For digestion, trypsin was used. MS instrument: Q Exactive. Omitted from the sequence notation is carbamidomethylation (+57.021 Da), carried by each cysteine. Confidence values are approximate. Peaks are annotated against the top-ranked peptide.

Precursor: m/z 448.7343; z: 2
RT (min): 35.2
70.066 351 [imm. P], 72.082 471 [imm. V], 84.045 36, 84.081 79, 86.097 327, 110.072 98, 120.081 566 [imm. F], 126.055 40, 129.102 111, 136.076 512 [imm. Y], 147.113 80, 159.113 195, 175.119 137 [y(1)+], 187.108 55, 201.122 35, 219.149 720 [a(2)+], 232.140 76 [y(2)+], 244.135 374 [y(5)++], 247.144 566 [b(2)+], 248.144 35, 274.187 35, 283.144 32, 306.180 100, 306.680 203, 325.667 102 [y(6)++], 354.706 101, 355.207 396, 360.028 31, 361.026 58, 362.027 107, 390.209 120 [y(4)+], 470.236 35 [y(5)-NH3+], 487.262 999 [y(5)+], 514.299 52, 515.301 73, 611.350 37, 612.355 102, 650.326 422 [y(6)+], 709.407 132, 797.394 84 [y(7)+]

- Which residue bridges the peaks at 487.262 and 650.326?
  A gap of 163.064 fits tyrosine (Y), residue mass 163.063.

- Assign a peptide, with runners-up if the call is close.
  VFYPGTGR
Conf.: almost certain, 99%

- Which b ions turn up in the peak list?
  b2.

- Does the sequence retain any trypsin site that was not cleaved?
  None were missed.